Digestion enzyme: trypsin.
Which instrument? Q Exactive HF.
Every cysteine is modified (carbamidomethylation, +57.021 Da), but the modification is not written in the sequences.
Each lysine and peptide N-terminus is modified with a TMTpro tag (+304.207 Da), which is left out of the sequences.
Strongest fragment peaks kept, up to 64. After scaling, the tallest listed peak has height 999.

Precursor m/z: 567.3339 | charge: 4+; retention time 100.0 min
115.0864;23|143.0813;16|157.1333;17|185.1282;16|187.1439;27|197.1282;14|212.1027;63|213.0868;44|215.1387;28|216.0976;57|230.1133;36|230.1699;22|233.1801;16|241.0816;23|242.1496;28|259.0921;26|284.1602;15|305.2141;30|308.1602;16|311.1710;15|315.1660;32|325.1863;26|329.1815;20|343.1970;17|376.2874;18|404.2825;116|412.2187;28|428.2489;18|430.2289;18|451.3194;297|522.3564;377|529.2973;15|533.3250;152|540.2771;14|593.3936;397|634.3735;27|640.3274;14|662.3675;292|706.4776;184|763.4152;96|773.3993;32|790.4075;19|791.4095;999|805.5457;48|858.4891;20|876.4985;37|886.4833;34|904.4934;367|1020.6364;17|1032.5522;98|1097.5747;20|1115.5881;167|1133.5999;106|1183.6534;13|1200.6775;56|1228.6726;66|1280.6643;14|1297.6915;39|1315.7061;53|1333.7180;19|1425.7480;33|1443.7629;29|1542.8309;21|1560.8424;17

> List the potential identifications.
VEEEIQTLSQVLAAK
Conf.: 99%

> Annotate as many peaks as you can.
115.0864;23 int(AA-CO)|143.0813;16 int(AA)|157.1333;17 int(LA-CO)|185.1282;16 int(LA)|187.1439;27 int(TL-CO)|197.1282;14 int(TL-H2O)|212.1027;63 int(QT-H2O)|213.0868;44 unknown|215.1387;28 int(TL)|216.0976;57 int(SQ)|230.1133;36 int(QT)|230.1699;22 unknown|233.1801;16 unknown|241.0816;23 int(EE-H2O)|242.1496;28 int(IQ)|259.0921;26 int(EE)|284.1602;15 unknown|305.2141;30 tag ion|308.1602;16 unknown|311.1710;15 int(LSQ-H2O)|315.1660;32 int(SQV)|325.1863;26 int(IQT-H2O)|329.1815;20 int(LSQ)|343.1970;17 int(IQT)|376.2874;18 a1|404.2825;116 b1|412.2187;28 unknown|428.2489;18 int(LSQV)|430.2289;18 int(QTLS)|451.3194;297 y1|522.3564;377 y2|529.2973;15 unknown|533.3250;152 b2|540.2771;14 unknown|593.3936;397 y3|634.3735;27 a3|640.3274;14 unknown|662.3675;292 b3|706.4776;184 y4|763.4152;96 a4|773.3993;32 b4-H2O|790.4075;19 unknown|791.4095;999 b4|805.5457;48 y5|858.4891;20 y13-H2O^2+|876.4985;37 a5|886.4833;34 b5-H2O|904.4934;367 b5|1020.6364;17 y7|1032.5522;98 b6|1097.5747;20 unknown|1115.5881;167 b7-H2O|1133.5999;106 b7|1183.6534;13 unknown|1200.6775;56 unknown|1228.6726;66 b8-H2O|1280.6643;14 unknown|1297.6915;39 unknown|1315.7061;53 b9-H2O|1333.7180;19 b9|1425.7480;33 unknown|1443.7629;29 b10-H2O|1542.8309;21 b11-H2O|1560.8424;17 b11

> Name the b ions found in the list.
b1, b2, b3, b4, b5, b6, b7, b9 and b11.

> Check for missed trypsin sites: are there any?
None.

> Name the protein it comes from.
Tumor protein D52 (Tpd52, A0ABK0LBP7), residues 184 to 198.

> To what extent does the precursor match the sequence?
The theoretical value, m/z 567.3342, yields a relative error of -0.5 ppm.